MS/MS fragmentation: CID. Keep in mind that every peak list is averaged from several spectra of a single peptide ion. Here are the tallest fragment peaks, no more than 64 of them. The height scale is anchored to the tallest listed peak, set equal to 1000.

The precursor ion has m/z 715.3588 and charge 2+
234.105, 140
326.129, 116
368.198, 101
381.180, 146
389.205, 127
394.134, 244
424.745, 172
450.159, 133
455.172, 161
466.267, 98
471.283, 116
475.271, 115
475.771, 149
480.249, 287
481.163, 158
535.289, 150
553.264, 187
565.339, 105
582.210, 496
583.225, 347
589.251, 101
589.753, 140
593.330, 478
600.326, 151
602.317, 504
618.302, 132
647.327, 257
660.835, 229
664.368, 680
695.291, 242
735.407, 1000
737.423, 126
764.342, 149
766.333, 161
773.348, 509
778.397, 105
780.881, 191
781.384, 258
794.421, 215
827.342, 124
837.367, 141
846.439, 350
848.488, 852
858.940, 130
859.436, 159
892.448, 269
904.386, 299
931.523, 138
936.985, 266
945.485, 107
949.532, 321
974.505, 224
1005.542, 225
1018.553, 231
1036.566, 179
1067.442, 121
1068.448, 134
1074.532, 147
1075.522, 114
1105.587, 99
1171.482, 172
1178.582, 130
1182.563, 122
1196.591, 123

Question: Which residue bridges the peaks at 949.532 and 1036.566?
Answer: Observed difference: 87.034. Matching residue: serine (S). Residue mass: 87.032.

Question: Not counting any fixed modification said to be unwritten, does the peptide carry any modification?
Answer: Modified: yes (carbamidomethylation on C12).

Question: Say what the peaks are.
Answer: {"y2": 234.105, "y3": 394.134, "y4": 481.163, "y5": 582.210, "y6": 695.291, "y7": 766.333, "y8": 837.367, "b4": 381.180, "b5": 480.249, "b6": 593.330, "b7": 664.368, "b8": 735.407, "b9": 848.488, "b9²⁺": 424.745, "b10": 949.532, "b10²⁺": 475.271, "b11": 1036.566, "b12": 1196.591, "b10-H2O": 931.523, "b10-H2O²⁺": 466.267, "b11-H2O": 1018.553, "b12-H2O": 1178.582, "a6": 565.339, "internal-TSC[Carbamidomethyl]T": 450.159}

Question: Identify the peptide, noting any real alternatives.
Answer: HGSVVIAAITSC[Carbamidomethyl]TN, 99%